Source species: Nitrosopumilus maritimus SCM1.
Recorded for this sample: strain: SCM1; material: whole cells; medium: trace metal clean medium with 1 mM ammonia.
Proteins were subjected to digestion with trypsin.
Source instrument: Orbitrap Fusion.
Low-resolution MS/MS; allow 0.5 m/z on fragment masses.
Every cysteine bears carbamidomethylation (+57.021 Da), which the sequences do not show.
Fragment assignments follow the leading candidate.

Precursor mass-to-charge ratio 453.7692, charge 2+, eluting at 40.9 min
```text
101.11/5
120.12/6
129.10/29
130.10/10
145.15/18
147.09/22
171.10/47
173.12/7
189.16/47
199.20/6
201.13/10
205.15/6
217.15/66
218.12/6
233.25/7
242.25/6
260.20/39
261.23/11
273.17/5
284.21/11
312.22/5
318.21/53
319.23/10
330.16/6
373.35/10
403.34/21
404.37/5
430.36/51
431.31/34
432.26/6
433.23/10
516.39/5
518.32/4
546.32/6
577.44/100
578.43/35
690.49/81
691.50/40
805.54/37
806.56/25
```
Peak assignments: 120.12 is Imm-F, 129.10 is y1-18, 147.09 is y1, 189.16 is a2, 199.20 is b2-18, 217.15 is b2, 242.25 is y2-18, 260.20 is y2, 312.22 is b3-18, 330.16 is b3, 373.35 is y3, 403.34 is y7(2+), 430.36 is y4, 516.39 is b5-18, 577.44 is y5, 578.43 is y5+i, 690.49 is y6, 691.50 is y6+i, 805.54 is y7
Top hit: TDIFGLLK (secure, 99%)
Molecular formula: C43H71N9O12
Precursor error: +1.8 ppm
Explained intensity: 67%
Cleavages seen: 7 of 7
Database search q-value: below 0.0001
Protein: Succinate--CoA ligase [ADP-forming] subunit alpha (sucD, A9A4P2)